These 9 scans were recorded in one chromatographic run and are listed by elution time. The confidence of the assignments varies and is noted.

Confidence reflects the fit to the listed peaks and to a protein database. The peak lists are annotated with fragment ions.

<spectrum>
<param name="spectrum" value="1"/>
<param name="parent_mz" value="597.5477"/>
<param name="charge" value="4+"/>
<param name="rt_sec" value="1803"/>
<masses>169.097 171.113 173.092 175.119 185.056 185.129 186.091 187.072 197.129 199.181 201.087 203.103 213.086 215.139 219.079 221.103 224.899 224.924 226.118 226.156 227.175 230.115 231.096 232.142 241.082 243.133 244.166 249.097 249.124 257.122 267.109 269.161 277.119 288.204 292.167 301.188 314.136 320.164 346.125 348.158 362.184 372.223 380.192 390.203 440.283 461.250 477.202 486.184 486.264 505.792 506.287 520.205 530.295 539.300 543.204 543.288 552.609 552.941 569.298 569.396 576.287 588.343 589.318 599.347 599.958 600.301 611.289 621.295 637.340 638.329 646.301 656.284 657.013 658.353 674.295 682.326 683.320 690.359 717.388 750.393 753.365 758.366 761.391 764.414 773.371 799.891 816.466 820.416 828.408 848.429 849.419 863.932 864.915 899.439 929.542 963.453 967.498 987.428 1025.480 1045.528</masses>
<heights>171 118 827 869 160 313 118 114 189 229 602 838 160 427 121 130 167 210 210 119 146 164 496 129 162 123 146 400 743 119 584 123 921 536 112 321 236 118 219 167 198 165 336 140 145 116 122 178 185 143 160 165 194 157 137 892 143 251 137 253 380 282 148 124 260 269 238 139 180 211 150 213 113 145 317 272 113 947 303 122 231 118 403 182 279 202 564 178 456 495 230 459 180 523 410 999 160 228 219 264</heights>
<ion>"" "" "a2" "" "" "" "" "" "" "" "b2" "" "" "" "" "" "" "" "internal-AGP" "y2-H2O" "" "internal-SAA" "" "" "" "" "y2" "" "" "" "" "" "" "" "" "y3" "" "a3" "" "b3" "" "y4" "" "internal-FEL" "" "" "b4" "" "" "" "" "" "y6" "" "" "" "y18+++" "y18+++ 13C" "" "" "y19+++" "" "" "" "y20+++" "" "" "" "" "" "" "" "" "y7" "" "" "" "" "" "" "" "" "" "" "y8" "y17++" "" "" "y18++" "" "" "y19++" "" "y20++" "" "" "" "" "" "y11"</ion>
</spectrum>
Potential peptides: {"AEFELAAGGGRPAN(deam)GSKDQSAAGPK": 0.90}
Calculated mass: 2386.1513 Da

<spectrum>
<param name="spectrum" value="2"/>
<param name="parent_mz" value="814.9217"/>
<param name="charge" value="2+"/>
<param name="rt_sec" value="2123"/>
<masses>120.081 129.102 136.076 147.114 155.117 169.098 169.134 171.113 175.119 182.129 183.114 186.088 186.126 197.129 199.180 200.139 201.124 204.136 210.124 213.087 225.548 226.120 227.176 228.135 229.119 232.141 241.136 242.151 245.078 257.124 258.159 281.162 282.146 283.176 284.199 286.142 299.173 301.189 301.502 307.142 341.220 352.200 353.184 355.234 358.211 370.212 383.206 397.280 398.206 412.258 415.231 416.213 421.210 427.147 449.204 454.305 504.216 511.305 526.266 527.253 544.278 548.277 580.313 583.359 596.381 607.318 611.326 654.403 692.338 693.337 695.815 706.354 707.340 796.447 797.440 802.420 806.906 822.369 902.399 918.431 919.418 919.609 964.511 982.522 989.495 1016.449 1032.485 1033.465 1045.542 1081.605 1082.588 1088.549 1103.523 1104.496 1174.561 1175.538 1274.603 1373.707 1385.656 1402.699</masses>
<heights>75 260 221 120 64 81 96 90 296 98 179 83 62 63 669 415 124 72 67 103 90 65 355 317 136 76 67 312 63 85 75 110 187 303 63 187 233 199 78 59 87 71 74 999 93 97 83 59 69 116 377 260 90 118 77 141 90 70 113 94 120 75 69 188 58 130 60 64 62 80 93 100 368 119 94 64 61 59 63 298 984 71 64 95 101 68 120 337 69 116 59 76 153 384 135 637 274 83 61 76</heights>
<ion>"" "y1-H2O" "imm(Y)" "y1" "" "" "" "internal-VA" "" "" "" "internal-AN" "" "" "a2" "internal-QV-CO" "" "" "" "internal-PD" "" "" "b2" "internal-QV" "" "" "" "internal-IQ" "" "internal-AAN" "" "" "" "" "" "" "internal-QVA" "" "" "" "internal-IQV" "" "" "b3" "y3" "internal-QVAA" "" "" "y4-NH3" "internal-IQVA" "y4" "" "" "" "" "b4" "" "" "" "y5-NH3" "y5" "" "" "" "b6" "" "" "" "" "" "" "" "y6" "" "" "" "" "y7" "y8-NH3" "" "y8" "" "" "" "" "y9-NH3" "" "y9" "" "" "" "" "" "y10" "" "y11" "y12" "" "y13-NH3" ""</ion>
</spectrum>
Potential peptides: {"LIQVAANPDYQ(deam)GPNK": 0.55, "LIQVAANPDYQGPN(deam)K": 0.40}
Same sequence; the site is what is uncertain.

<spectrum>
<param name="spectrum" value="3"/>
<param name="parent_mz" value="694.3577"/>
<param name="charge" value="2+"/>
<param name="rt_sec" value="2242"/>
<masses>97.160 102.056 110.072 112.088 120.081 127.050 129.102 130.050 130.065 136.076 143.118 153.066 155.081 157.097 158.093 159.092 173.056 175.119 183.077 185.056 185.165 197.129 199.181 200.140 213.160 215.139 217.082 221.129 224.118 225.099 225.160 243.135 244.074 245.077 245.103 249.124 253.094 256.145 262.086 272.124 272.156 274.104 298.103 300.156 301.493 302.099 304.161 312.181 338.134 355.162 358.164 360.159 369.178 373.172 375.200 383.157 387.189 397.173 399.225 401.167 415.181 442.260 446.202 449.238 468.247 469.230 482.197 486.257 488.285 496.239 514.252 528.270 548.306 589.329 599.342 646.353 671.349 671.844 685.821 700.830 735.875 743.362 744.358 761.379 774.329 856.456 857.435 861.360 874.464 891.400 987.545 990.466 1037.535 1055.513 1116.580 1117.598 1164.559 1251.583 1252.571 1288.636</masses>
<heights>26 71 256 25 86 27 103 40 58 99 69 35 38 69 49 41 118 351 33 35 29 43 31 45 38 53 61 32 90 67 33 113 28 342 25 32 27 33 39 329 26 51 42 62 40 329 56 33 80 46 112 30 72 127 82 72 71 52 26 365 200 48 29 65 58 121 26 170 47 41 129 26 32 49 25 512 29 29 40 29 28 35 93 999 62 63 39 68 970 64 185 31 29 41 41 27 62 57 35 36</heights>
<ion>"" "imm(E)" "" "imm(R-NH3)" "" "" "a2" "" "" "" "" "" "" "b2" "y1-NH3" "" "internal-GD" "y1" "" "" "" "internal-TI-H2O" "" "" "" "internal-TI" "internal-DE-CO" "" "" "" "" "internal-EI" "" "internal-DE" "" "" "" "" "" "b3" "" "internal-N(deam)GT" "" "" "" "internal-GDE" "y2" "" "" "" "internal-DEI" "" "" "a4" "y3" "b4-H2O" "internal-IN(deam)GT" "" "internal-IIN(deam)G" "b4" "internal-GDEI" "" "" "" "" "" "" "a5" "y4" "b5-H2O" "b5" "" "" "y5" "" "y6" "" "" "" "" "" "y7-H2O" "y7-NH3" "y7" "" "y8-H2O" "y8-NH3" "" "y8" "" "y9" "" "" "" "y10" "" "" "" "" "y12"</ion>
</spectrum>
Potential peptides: {"VGDEIIN(deam)GTIAER": 0.99}
Calculated mass: 1386.6991 Da

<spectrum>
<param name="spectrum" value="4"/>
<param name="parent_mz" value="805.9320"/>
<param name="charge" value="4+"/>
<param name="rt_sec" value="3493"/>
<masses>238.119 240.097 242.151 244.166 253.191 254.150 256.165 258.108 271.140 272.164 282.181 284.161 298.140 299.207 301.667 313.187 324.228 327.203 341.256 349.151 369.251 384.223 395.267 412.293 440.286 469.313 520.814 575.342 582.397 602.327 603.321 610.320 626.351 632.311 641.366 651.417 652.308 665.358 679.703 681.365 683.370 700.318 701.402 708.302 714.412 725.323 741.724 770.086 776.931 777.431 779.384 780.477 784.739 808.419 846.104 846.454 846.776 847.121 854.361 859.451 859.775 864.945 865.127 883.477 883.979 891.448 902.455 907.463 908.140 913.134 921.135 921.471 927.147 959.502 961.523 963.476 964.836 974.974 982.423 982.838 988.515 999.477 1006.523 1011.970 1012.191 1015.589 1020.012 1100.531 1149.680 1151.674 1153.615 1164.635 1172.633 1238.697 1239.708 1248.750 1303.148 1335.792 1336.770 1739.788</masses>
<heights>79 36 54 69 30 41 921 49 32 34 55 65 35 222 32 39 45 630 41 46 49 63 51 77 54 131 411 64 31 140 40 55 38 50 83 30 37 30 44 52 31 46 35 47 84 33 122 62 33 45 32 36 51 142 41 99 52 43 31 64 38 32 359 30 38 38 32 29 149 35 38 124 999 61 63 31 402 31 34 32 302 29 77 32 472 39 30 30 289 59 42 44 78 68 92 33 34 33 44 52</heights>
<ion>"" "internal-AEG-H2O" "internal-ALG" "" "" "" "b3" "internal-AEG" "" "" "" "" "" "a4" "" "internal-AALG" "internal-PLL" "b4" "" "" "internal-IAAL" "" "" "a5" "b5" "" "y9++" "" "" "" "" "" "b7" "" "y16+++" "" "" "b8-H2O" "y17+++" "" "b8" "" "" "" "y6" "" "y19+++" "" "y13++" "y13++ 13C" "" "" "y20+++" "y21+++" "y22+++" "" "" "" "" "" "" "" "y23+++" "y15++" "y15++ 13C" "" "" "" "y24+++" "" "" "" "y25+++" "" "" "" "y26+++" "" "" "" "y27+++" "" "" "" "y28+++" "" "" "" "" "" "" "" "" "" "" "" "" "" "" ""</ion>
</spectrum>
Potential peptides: {"AIAALGEGLAEGEDRNVLFHDAVRPLLSER isolated at M+2": 0.98}
Calculated mass: 3217.6844 Da
Protein match: 2-C-methyl-D-erythritol 4-phosphate cytidylyltransferase (ispD, A0ABY6I547)
Taxon: Streptomyces peucetius

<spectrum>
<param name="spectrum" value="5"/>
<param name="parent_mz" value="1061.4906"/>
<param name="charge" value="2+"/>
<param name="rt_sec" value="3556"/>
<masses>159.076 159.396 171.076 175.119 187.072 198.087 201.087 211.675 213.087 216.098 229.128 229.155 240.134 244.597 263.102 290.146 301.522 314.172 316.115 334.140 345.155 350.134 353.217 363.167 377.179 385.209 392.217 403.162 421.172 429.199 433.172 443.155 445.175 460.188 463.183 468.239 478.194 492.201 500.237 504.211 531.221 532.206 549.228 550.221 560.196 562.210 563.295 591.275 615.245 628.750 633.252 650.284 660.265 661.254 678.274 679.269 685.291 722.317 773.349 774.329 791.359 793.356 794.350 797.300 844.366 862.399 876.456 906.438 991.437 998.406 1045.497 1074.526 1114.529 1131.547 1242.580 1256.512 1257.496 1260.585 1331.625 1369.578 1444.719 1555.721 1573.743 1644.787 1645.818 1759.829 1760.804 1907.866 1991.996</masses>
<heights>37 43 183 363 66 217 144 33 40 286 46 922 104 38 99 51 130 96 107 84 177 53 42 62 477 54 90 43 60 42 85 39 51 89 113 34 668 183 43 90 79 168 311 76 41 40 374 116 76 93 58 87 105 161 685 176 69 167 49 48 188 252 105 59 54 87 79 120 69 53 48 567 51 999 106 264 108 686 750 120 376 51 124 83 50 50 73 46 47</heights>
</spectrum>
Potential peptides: not identified

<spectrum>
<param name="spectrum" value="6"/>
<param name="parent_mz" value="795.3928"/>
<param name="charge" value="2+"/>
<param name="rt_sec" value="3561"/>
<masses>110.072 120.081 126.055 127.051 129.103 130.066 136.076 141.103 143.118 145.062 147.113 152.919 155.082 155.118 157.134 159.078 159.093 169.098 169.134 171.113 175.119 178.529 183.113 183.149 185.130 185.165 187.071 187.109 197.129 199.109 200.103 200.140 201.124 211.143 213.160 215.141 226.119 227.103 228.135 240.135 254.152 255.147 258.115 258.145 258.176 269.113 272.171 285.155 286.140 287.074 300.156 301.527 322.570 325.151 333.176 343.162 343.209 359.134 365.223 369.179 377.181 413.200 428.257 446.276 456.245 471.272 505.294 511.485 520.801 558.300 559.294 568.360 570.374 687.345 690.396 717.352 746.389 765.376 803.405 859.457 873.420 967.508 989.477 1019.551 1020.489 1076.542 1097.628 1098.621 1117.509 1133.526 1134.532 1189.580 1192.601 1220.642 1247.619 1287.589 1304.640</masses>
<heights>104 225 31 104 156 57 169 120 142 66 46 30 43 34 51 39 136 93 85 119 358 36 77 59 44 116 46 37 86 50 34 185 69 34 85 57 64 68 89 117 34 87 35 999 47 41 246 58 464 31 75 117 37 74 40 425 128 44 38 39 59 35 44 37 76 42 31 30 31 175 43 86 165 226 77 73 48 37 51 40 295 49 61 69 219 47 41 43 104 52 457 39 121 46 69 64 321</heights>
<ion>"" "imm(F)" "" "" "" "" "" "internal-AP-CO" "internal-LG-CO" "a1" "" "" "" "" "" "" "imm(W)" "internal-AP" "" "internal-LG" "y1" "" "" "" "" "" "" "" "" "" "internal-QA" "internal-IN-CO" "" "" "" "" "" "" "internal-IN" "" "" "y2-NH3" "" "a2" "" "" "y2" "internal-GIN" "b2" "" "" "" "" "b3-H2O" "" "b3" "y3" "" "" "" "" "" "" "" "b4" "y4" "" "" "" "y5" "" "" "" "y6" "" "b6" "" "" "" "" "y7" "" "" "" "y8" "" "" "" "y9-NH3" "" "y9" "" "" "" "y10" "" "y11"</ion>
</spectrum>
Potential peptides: {"(cam)-DLGINFWESQAPR": 0.55, "D(cam)LGINFWESQAPR": 0.15, "another sequence or form": 0.30}
Same sequence; the site is what is uncertain.

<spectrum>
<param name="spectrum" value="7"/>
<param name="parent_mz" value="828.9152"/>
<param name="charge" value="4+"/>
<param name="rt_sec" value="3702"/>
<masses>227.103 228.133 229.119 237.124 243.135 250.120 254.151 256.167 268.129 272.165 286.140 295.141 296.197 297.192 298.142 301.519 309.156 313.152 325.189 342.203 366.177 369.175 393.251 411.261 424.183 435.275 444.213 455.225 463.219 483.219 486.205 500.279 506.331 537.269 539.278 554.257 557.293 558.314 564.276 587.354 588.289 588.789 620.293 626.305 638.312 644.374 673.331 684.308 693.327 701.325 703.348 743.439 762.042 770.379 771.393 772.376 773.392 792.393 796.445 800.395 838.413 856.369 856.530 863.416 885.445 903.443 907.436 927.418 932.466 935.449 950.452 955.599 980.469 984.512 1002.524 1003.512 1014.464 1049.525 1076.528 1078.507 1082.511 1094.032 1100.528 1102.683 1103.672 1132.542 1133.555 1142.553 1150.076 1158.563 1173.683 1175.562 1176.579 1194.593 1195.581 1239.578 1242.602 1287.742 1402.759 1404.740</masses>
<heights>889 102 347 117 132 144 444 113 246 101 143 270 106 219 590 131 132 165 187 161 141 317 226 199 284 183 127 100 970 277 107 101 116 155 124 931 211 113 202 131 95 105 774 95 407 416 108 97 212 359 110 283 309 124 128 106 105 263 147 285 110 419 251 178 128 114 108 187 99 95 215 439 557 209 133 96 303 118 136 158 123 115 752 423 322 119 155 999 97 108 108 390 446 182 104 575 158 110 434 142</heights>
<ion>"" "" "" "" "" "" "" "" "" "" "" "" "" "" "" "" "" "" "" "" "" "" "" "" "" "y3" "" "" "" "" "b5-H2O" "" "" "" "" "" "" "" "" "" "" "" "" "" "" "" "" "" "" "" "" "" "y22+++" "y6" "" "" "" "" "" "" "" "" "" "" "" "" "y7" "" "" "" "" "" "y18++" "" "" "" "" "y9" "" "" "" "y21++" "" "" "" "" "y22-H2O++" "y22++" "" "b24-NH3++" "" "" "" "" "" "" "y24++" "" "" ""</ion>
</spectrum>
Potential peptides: {"MSPTSPLLSLPGAVPAEGRDEGVAAHYGDLFR isolated at M+2": 0.80, "another sequence or form": 0.20}

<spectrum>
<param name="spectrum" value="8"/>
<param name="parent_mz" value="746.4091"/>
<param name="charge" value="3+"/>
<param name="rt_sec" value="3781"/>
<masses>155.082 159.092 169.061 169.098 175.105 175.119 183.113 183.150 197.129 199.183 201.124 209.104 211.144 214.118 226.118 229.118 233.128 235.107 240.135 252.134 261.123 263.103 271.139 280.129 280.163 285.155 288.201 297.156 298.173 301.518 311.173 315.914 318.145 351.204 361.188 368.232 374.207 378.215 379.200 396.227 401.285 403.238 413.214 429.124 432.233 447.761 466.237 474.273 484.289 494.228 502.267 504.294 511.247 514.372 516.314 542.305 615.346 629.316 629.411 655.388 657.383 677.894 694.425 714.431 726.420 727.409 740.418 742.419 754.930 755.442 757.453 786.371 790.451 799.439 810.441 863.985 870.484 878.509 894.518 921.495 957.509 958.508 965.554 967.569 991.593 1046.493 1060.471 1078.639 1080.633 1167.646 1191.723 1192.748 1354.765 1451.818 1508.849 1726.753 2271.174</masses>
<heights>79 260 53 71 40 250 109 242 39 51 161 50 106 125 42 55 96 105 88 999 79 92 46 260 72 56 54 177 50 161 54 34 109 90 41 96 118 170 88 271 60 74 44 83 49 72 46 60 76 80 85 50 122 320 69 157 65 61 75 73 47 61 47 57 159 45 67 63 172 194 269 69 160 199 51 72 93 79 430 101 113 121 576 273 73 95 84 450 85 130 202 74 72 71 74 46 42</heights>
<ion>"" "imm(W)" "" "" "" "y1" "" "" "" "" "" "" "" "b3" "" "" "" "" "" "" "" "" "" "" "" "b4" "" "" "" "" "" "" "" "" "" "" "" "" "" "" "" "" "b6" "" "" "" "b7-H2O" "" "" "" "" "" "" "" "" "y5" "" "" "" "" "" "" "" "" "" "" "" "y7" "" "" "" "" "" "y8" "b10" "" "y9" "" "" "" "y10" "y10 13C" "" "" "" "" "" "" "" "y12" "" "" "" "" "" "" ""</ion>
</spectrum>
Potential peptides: {"AAAAAGALNVAWPLSAGLSPAQAR isolated at M+3": 0.90}
Calculated mass: 2233.1967 Da
Protein match: Alkaline phosphatase D family protein (OGH68_24635, A0ABY6IBH0)
Taxon: Streptomyces peucetius

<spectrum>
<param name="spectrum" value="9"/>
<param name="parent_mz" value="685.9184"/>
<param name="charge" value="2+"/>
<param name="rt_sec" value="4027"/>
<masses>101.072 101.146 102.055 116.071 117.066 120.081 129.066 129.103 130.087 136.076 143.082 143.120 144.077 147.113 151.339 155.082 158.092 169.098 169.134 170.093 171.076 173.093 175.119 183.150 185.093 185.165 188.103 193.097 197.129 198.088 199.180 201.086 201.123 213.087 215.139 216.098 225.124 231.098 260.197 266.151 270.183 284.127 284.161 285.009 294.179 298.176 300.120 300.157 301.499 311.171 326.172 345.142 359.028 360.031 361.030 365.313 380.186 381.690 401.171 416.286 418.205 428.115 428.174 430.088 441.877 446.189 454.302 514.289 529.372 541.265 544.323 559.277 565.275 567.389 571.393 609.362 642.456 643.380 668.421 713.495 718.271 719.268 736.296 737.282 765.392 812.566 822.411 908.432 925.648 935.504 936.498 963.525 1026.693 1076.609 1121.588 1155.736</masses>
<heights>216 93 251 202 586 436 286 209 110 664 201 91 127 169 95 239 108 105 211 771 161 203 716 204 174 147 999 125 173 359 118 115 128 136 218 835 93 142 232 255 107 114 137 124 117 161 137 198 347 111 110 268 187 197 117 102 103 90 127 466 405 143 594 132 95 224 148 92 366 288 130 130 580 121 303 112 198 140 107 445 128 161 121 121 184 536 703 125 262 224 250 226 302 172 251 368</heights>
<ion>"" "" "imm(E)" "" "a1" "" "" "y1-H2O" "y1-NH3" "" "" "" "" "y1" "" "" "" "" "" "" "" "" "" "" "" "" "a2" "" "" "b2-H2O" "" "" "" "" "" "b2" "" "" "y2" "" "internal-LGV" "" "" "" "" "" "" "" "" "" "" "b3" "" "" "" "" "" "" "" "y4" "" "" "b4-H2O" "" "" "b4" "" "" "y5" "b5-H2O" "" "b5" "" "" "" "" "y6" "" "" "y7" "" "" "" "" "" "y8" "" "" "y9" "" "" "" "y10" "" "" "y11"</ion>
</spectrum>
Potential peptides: {"(cam)-SAETLVALLGVLK": 0.70, "another sequence or form": 0.30}

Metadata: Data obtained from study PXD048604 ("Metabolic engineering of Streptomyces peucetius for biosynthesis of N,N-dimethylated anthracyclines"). The sample analysed here came from Streptomyces peucetius subsp. caesius. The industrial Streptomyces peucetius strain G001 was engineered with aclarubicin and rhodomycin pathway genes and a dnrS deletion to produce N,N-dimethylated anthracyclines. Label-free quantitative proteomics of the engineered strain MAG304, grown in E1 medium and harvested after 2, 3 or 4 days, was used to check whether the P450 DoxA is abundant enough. The digest was prepared with trypsin. Acquisition: HCD on Q Exactive HF.